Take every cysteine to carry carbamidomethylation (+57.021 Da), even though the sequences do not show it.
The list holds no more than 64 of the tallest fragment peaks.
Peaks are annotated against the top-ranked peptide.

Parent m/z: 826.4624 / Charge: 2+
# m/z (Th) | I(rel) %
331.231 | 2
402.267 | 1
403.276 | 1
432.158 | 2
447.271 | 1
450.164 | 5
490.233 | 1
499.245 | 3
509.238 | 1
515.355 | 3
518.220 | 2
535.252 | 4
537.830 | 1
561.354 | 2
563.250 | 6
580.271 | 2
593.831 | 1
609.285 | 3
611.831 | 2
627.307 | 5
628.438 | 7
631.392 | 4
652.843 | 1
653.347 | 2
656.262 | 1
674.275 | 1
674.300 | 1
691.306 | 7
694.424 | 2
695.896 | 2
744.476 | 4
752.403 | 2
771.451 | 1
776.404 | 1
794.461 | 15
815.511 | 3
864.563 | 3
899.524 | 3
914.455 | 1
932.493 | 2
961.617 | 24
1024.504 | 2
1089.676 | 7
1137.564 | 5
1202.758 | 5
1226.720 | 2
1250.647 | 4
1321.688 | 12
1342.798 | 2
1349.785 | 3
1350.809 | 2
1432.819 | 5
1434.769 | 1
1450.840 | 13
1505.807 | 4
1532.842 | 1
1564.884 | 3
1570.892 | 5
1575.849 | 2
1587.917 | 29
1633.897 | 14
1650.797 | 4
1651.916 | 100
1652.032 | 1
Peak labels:
| m/z | ion |
|---|---|
| 331.231 | y3 +IAK |
| 402.267 | y4 +A |
| 515.355 | y5 +L |
| 628.438 | y6 +I |
| 864.563 | y8 +HV |
| 961.617 | y9 +P |
| 1089.676 | y10 +Q |
| 1202.758 | y11 +L |
| 1349.785 | y12 +M[+15.9949] |
| 1450.840 | y13 +T |
| 1564.884 | y14 +N |
| 450.164 | b4 |
| 563.250 | b5 +L |
| 691.306 | b6 +Q |
| 1137.564 | b10 |
| 1250.647 | b11 +L |
| 1321.688 | b12 +A |
| 1434.769 | b13 +I |
| 1505.807 | b14 +A |
| 1432.819 | y13-H2O |
| 432.158 | b4-H2O |
| 627.307 | b6-CH4SO |
| 674.275 | b6-NH3 |
| 535.252 | a5 |
| 794.461 | p-CH4SO++ |
| 1651.916 | p |
| 447.271 | internal PHVI |
| 490.233 | internal TM[+15.9949]LQ |
| 631.392 | internal PHVILA |
First choice: SNTM[+15.9949]LQPHVILAIAK
Estimated confidence: almost certain, 99%
Not ruled out: nothing close
Error: -1.5 ppm
Observed mass: 1650.910 Da

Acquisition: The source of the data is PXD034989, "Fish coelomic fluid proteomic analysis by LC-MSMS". Digested with trypsin. Analysis was carried out on timsTOF Pro.